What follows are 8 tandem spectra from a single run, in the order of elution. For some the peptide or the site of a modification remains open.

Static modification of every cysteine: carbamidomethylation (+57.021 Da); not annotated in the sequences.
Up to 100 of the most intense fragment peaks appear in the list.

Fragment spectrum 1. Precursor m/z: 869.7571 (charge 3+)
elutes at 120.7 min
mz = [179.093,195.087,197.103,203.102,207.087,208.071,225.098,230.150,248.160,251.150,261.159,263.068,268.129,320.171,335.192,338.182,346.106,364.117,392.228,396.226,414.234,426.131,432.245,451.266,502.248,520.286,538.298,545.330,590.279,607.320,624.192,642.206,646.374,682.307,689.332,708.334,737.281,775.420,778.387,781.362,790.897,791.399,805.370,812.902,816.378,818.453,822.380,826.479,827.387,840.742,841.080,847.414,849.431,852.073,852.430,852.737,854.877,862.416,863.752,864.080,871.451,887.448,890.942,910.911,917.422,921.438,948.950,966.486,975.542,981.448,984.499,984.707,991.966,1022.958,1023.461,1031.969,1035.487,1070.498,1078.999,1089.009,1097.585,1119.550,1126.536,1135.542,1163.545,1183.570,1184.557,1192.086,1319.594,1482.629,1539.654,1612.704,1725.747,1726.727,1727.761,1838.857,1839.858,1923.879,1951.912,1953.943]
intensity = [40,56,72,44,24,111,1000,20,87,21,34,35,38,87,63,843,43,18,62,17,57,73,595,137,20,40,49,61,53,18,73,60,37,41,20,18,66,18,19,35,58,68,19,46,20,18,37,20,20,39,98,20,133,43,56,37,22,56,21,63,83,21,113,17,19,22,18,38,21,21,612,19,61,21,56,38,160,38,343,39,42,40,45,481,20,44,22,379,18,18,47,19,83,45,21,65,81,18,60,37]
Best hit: SHLLSSSDAEGNYRDSLETLPSTK [0.99]
Theoretical neutral mass: 2606.2460 Da | Observed mass: 2606.249 Da | Order not shown by the fragments: S7-D8, A9-E10, G11-D15, S16-L17, T23-K24
Marked peaks: 248.160 = y2 +TK; 335.192 = y3 +S; 432.245 = y4 +P; 545.330 = y5 +L; 646.374 = y6 +T; 775.420 = y7 +E; 975.542 = y9 +SL; 790.897 = y14++; 890.942 = y16++ +AE; 991.966 = y18++ +SD; 1035.487 = y19++ +S; 1078.999 = y20++ +S; 1135.542 = y21++ +L; 1192.086 = y22++ +L; 840.742 = y23+++ +H; 225.098 = b2 +SH; 338.182 = b3 +L; 451.266 = b4 +L; 538.298 = b5 +S; 827.387 = b8 +SSD; 981.448 = b18++; 1031.969 = b19++ +T; 230.150 = y2-H2O; 414.234 = y4-H2O; 1126.536 = y21-H2O++; 1183.570 = y22-NH3++; 207.087 = b2-H2O; 320.171 = b3-H2O; 520.286 = b5-H2O; 607.320 = b6-H2O; 1022.958 = b19-H2O++; 1023.461 = b19-NH3++; 197.103 = a2; 863.752 = precursor-H2O+++; 864.080 = precursor-NH3+++; 251.150 = internal HL; 791.399 = y14++ 13C; 841.080 = y23+++ 13C

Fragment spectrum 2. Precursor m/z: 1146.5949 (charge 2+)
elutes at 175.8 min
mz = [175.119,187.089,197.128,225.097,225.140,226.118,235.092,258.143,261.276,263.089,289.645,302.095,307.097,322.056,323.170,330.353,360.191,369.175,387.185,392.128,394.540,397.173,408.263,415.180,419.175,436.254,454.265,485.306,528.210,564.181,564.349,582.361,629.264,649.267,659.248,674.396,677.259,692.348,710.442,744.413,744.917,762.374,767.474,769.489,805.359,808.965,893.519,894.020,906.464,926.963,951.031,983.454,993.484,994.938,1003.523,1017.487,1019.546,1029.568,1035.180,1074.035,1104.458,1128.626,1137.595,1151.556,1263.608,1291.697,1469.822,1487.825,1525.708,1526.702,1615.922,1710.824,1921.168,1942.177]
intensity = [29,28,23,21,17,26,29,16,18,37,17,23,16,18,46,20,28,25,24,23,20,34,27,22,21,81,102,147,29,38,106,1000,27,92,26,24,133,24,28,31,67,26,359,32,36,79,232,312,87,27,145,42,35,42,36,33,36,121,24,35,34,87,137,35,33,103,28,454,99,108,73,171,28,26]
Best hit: MMEN[Deamidated]GIKPVYVFDGKPPQLK [0.99]
Theoretical neutral mass: 2291.1694 Da | Observed mass: 2291.175 Da | Order not shown by the fragments: P8-V9, F12-D13, G14-K15, P17-K20
Marked peaks: 485.306 = y4; 582.361 = y5 +P; 767.474 = y7 +GK; 1029.568 = y9 +FD; 1128.626 = y10 +V; 1291.697 = y11 +Y; 1487.825 = y13 +PV; 744.413 = y13++; 1615.922 = y14 +K; 893.519 = y16++ +GI; 951.031 = y17++ +N[Deamidated]; 263.089 = b2 +MM; 392.128 = b3 +E; 564.181 = b5 +N[Deamidated]G; 677.259 = b6 +I; 805.359 = b7 +K; 1263.608 = b11; 1525.708 = b13 +FD; 1710.824 = b15 +GK; 1469.822 = y13-H2O; 659.248 = b6-H2O; 983.454 = b9-H2O; 235.092 = a2; 649.267 = a6; 1137.595 = precursor-H2O++; 197.128 = internal PV; 226.118 = internal PQ; 323.170 = internal PPQ; 360.191 = internal PVY; 415.180 = internal EN[Deamidated]GI; 436.254 = internal PPQL; 894.020 = y16++ 13C; 1526.702 = b13 13C

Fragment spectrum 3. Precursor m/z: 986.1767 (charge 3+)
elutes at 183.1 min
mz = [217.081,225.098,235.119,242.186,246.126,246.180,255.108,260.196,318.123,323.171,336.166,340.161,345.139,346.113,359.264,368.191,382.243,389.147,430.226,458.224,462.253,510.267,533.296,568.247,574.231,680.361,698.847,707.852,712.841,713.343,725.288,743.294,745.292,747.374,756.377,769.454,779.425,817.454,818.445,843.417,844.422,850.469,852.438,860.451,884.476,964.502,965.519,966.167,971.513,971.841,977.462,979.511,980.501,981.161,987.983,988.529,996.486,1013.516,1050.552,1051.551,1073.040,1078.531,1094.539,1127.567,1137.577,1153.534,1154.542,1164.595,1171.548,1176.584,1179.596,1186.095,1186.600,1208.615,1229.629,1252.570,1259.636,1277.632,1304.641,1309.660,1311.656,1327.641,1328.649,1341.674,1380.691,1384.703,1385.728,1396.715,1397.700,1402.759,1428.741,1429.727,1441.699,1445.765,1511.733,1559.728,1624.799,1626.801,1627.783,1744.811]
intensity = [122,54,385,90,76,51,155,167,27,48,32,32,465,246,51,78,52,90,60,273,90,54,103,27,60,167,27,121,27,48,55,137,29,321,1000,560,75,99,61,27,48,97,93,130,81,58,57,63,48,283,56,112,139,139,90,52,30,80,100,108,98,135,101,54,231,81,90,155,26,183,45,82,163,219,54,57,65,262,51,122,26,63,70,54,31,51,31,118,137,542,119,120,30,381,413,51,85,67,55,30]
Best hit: SEQLKPLK[Carbamyl]TYVDPHTYEDPNQAVLK [0.80]; SEQLK[Carbamyl]PLKTYVDPHTYEDPNQAVLK [0.15]
The doubt is over which residue is modified.
Observed mass: 2955.508 Da
Marked peaks (first sequence): 260.196 = y2 +LK; 359.264 = y3 +V; 769.454 = y7; 884.476 = y8 +D; 1013.516 = y9 +E; 1176.584 = y10 +Y; 1277.632 = y11 +T; 707.852 = y12++ +H; 1511.733 = y13 +P; 756.377 = y13++; 1137.577 = y19++; 1186.095 = y20++ +P; 217.081 = b2 +SE; 345.139 = b3 +Q; 458.224 = b4 +L; 1445.765 = b12; 1094.539 = b18++; 242.186 = y2-H2O; 996.486 = y9-NH3; 1259.636 = y11-H2O; 698.847 = y12-H2O++; 747.374 = y13-H2O++; 779.425 = b7-NH3; 1428.741 = b12-NH3; 430.226 = a4; 980.501 = precursor-NH3+++; 235.119 = internal PH; 336.166 = internal PHT; 340.161 = internal PNQ; 382.243 = internal PLK[Carbamyl]; 510.267 = internal PNQAV; 743.294 = internal PHTYED; 1186.600 = y20++ 13C

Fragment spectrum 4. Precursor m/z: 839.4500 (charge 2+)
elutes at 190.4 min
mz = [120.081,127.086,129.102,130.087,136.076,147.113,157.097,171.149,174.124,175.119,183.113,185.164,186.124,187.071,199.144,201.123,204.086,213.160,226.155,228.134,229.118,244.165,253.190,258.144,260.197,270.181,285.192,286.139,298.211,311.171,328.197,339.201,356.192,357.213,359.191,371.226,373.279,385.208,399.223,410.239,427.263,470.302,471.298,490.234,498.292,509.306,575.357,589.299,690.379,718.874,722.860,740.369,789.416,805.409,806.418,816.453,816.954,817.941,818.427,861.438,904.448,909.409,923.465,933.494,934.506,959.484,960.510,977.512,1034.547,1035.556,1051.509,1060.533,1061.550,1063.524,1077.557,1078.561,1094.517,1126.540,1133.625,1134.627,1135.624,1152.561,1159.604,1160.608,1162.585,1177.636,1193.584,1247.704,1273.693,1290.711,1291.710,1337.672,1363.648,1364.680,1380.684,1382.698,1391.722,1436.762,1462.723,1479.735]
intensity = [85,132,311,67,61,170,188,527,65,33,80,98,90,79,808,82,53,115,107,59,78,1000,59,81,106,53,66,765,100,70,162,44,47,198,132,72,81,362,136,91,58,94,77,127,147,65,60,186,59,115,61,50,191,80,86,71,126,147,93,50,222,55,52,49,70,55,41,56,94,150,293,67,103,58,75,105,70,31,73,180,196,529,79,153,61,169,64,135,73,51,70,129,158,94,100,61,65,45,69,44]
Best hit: VVVGK[Carbamyl]TFDSIVMDPK [0.65]; [Carbamyl]-VVVGKTFDSIVMDPK [0.35]
The doubt is over which residue is modified.
Observed mass: 1676.885 Da
Marked peaks (first sequence): 147.113 = y1 +K; 244.165 = y2 +P; 359.191 = y3 +D; 490.234 = y4 +M; 589.299 = y5 +V; 789.416 = y7 +SI; 904.448 = y8 +D; 1051.509 = y9 +F; 1152.561 = y10 +T; 1380.684 = y12 +GK[Carbamyl]; 1479.735 = y13 +V; 740.369 = y13++; 199.144 = b2 +VV; 298.211 = b3 +V; 129.102 = y1-H2O; 130.087 = y1-NH3; 226.155 = y2-H2O; 1363.648 = y12-NH3; 1462.723 = y13-NH3; 509.306 = b5-NH3; 959.484 = b9-NH3; 171.149 = a2; 328.197 = internal VGK[Carbamyl]; 427.263 = internal VVGK[Carbamyl]; 120.081 = F immonium

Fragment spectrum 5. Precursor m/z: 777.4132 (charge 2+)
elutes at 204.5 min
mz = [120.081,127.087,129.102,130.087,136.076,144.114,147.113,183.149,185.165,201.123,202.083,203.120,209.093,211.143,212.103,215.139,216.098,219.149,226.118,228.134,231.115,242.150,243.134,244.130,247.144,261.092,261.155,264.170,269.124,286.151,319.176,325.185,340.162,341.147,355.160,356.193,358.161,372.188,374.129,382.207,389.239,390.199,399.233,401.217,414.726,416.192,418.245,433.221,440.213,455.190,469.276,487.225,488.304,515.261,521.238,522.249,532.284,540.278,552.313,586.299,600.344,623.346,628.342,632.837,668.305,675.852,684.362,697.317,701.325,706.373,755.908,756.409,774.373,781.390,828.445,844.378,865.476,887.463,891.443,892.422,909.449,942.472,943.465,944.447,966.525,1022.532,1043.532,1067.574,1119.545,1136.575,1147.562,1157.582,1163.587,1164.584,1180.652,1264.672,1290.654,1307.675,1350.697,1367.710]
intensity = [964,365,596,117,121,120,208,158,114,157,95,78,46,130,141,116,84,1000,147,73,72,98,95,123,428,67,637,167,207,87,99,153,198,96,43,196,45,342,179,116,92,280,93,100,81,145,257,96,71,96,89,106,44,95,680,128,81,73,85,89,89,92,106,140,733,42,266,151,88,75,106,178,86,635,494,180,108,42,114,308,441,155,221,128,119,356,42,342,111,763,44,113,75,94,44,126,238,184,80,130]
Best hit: [Carbamyl]-VFKNLQLFMENK [0.99]
Theoretical neutral mass: 1552.8072 Da | Observed mass: 1552.812 Da | Order not shown by the fragments: none
Marked peaks: 147.113 = y1 +K; 261.155 = y2 +N; 390.199 = y3 +E; 521.238 = y4 +M; 668.305 = y5 +F; 781.390 = y6 +L; 909.449 = y7 +Q; 1022.532 = y8 +L; 1136.575 = y9 +N; 1264.672 = y10 +K; 632.837 = y10++; 706.373 = y11++ +F; 418.245 = b3 +[Carbamyl]-VFK; 532.284 = b4 +N; 129.102 = y1-H2O; 130.087 = y1-NH3; 244.130 = y2-NH3; 372.188 = y3-H2O; 891.443 = y7-H2O; 892.422 = y7-NH3; 1119.545 = y9-NH3; 401.217 = b3-NH3; 515.261 = b4-NH3; 628.342 = b5-NH3; 756.409 = b6-NH3; 228.134 = internal NL; 242.150 = internal LQ; 261.092 = internal ME; 356.193 = internal NLQ; 469.276 = internal NLQL; 120.081 = F immonium

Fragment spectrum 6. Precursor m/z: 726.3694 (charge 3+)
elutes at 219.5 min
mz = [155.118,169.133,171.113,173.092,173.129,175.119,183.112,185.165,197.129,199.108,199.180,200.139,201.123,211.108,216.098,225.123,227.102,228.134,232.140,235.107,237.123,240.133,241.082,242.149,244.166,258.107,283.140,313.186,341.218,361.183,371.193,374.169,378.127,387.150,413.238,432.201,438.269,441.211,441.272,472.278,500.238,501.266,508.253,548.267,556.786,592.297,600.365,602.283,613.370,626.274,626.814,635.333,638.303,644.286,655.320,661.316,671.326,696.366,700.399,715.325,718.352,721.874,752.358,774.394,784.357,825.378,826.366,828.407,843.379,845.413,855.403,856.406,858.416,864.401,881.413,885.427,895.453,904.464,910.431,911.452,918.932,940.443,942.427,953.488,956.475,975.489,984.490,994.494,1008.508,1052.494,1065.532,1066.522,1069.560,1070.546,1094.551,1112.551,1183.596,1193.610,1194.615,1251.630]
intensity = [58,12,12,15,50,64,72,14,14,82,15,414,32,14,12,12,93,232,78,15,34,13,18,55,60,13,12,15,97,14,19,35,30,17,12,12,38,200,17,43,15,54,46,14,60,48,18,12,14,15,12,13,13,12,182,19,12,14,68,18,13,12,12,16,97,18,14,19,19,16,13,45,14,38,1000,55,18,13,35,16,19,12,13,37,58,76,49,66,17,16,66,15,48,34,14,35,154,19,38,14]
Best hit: NIIQEEEKQAIPEFFEGR [0.99]
Theoretical neutral mass: 2176.0800 Da | Observed mass: 2176.086 Da | Order not shown by the fragments: N1-I2, Q4-E7
Marked peaks: 175.119 = y1 +R; 232.140 = y2 +G; 361.183 = y3 +E; 508.253 = y4 +F; 655.320 = y5 +F; 784.357 = y6 +E; 881.413 = y7 +P; 441.211 = y7++; 994.494 = y8 +I; 1065.532 = y9 +A; 1193.610 = y10 +Q; 918.932 = y15++; 975.489 = y16++ +I; 228.134 = b2 +NI; 341.218 = b3 +I; 856.406 = b7; 984.490 = b8 +K; 1112.551 = b9 +Q; 556.786 = b9++; 1183.596 = b10 +A; 592.297 = b10++; 638.303 = y5-NH3; 864.401 = y7-NH3; 432.201 = y7-H2O++; 910.431 = y15-NH3++; 211.108 = b2-NH3; 1094.551 = b9-H2O; 548.267 = b9-NH3++; 200.139 = a2; 828.407 = a7; 199.108 = internal PE-CO; 227.102 = internal PE; 242.149 = internal IQ; 258.107 = internal QE; 313.186 = internal QAI; 371.193 = internal IQE; 374.169 = internal PEF; 387.150 = internal QEE; 500.238 = internal IQEE

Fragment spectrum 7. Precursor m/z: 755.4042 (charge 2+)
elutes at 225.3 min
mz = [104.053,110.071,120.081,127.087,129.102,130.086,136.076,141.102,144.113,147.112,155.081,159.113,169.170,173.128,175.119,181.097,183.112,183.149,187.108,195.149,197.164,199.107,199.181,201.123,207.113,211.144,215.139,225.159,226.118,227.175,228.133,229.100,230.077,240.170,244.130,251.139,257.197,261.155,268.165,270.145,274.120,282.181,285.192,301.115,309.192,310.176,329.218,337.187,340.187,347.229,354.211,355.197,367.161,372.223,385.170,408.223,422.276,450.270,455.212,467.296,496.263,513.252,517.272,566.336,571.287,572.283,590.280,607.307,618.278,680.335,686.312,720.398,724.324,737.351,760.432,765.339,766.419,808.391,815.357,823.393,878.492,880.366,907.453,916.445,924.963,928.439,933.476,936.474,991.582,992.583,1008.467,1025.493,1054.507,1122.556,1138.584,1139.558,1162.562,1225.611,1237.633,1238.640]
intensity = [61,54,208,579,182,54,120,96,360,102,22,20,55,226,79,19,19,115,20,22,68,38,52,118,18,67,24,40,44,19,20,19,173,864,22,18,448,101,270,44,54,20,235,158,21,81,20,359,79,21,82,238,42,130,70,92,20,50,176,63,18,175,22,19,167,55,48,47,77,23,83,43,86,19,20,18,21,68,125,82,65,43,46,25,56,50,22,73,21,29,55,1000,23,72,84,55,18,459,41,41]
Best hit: [Carbamyl]-KISLPIEDYFNK [0.90]; K[Carbamyl]ISLPIEDYFNK [0.05]
The doubt is over which residue is modified.
Theoretical neutral mass: 1508.7875 Da | Observed mass: 1508.794 Da | Order not shown by the fragments: K1-I2
Marked peaks (first sequence): 147.112 = y1 +K; 261.155 = y2 +N; 408.223 = y3 +F; 571.287 = y4 +Y; 686.312 = y5 +D; 815.357 = y6 +E; 928.439 = y7 +I; 1025.493 = y8 +P; 513.252 = y8++; 1138.584 = y9 +L; 1225.611 = y10 +S; 285.192 = b2 +[Carbamyl]-KI; 372.223 = b3 +S; 129.102 = y1-H2O; 130.086 = y1-NH3; 244.130 = y2-NH3; 1008.467 = y8-NH3; 268.165 = b2-NH3; 354.211 = b3-H2O; 355.197 = b3-NH3; 467.296 = b4-H2O; 144.113 = a1; 257.197 = a2; 173.128 = internal IS-CO; 183.112 = internal IS-H2O; 183.149 = internal LP-CO; 201.123 = internal IS; 211.144 = internal LP; 340.187 = internal PIE; 455.212 = internal PIED; 618.278 = internal PIEDY; 765.339 = internal PIEDYF; 120.081 = F immonium; 136.076 = Y immonium

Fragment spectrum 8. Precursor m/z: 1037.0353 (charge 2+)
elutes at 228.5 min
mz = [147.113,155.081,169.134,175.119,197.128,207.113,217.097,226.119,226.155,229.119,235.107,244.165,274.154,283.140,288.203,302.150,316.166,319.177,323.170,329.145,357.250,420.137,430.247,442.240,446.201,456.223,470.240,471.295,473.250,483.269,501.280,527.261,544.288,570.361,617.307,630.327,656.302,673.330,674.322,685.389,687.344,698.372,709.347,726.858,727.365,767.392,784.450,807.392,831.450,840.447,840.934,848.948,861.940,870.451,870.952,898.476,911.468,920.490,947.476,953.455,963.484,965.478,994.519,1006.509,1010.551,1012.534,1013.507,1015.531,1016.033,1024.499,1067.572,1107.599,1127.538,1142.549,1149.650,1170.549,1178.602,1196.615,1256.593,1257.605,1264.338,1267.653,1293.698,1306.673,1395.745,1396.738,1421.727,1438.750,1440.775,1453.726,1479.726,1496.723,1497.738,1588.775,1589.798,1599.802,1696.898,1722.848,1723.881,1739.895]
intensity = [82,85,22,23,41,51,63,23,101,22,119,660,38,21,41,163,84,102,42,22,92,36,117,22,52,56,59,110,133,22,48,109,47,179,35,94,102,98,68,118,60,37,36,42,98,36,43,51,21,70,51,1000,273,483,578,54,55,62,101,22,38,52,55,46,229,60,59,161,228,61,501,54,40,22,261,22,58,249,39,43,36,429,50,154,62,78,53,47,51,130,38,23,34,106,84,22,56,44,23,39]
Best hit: FSVPGFK[Carbamyl]AEGPEVDVNLPK [0.99]
Theoretical neutral mass: 2072.0579 Da | Observed mass: 2072.056 Da | Order not shown by the fragments: F1-S2, P4-F6, P11-E12
Marked peaks: 147.113 = y1 +K; 244.165 = y2 +P; 357.250 = y3 +L; 471.295 = y4 +N; 570.361 = y5 +V; 685.389 = y6 +D; 784.450 = y7 +V; 1010.551 = y9 +PE; 1067.572 = y10 +G; 1196.615 = y11 +E; 1267.653 = y12 +A; 1438.750 = y13 +K[Carbamyl]; 1739.895 = y16 +PGF; 870.451 = y16++; 235.107 = b2 +FS; 226.155 = y2-H2O; 1178.602 = y11-H2O; 1421.727 = y13-NH3; 861.940 = y16-NH3++; 911.468 = y17-NH3++; 217.097 = b2-H2O; 316.166 = b3-H2O; 470.240 = b5-H2O; 617.307 = b6-H2O; 207.113 = a2; 155.081 = internal PG; 169.134 = internal VP-CO; 197.128 = internal VP; 229.119 = internal EV; 302.150 = internal PGF; 319.177 = internal FK[Carbamyl]; 329.145 = internal DVN; 473.250 = internal PGFK[Carbamyl]; 544.288 = internal PGFK[Carbamyl]A; 673.330 = internal PGFK[Carbamyl]AE; 870.952 = y16++ 13C

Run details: The sample is from Homo sapiens. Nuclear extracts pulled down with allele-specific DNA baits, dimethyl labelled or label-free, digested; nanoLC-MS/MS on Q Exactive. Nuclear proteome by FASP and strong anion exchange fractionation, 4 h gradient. Conditions of this sample: strain: LoVo. Cleavage enzyme: trypsin. Fragmentation mode: HCD.